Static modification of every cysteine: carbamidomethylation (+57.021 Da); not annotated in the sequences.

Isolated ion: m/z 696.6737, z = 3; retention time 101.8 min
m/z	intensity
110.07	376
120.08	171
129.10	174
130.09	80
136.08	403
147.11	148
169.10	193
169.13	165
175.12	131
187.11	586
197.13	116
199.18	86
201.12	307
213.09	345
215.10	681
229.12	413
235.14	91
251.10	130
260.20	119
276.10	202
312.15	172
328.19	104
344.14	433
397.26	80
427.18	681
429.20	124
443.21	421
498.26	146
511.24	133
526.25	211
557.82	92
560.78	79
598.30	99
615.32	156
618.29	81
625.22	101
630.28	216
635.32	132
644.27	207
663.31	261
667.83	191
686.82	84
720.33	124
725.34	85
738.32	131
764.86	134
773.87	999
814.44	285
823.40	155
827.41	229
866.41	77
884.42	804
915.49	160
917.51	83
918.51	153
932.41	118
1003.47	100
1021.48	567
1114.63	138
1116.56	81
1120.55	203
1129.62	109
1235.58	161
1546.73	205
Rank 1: VDIDVPDVDVHGPDW[Dioxidation]HLK
P(correct): 0.90
PTMs: dioxidation on W15
Elemental formula: C93H138N24O31
Theoretical neutral mass: 2086.9960 Da
Bonds covered: 15 of 17
Protein match: AHNAK nucleoprotein (Ahnak, E9Q616)
Measured neutral mass: 2086.999 Da
Marked peaks: H immonium (110.07); y1-H2O+ (129.10); y1-NH3+ (130.09); y1+ (147.11); int. VP-CO (169.13); a2+ (187.11); int. VP (197.13); int. DI-CO (201.12); int. PD (213.09); b2+ (215.10); int. DI (229.12); y2+ (260.20); int. DVP (312.15); b3+ (328.19); int. DID (344.14); y3+ (397.26); int. DVPD (427.18); int. DVDV (429.20); b4+ (443.21); y8++ (511.24); int. PDVDV (526.25); y9++ (560.78); y4-NH3+ (598.30); y4+ (615.32); y10++ (618.29); int. PDVDVH (663.31); y11++ (667.83); y12++ (725.34); y13-H2O++ (764.86); y13++ (773.87); y14++ (823.40); y6+ (827.41); y7-H2O+ (866.41); y7+ (884.42); y8-H2O+ (1003.47); y8+ (1021.48); y9+ (1120.55); y10+ (1235.58); y13+ (1546.73)

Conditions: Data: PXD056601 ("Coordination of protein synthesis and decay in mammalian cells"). Species of origin: Mus musculus. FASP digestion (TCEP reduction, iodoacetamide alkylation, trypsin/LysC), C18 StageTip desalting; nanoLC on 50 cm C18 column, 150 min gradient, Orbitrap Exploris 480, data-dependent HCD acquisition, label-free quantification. The proteins underwent trypsin digestion. Tandem mass spectra were obtained on Orbitrap Exploris 480 by means of HCD fragmentation.